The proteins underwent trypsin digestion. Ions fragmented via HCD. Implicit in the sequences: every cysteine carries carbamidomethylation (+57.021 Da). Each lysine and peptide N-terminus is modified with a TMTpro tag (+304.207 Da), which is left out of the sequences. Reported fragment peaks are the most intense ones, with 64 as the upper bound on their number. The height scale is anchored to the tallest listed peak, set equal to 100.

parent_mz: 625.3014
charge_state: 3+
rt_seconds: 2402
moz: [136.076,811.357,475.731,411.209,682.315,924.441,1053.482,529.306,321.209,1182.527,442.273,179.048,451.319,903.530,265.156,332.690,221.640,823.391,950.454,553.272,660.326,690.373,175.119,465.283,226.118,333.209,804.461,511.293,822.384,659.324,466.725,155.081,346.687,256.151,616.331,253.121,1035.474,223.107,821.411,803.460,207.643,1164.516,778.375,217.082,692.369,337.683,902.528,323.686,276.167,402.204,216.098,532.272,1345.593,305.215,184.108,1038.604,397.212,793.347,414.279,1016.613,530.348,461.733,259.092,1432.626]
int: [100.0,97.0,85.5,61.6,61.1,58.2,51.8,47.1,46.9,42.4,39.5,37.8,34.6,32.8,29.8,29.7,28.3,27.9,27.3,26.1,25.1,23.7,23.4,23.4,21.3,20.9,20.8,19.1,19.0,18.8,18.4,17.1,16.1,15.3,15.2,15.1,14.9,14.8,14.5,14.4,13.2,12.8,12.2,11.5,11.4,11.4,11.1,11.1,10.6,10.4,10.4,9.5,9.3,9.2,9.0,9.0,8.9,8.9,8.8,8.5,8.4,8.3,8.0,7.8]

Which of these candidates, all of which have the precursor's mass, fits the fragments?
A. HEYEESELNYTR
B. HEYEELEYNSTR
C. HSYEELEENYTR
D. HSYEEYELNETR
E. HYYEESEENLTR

Candidate C. How many b and y ions match? 6 for A, 6 for B, 21 for C, 17 for D and 5 for E.

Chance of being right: 99%
Peak annotations: 136.08 (imm Y), 175.12 (y1), 221.64 (b1²⁺), 256.15 (b2-H2O²⁺), 259.09 (internal-EE), 265.16 (b2²⁺), 276.17 (y2), 305.22 (tag ion), 337.68 (b3-H2O²⁺), 346.69 (b3²⁺), 402.20 (b4-H2O²⁺), 411.21 (b4²⁺), 414.28 (a1), 442.27 (b1), 466.73 (b5-H2O²⁺), 475.73 (b5²⁺), 511.29 (b2-H2O), 529.31 (b2), 532.27 (b6²⁺), 553.27 (y4), 682.32 (y5), 692.37 (b3), 793.35 (y6-H2O), 811.36 (y6), 821.41 (b4), 924.44 (y7), 950.45 (b5), 1035.47 (y8-H2O), 1053.48 (y8), 1164.52 (y9-H2O), 1182.53 (y9), 1345.59 (y10), 1432.63 (y11)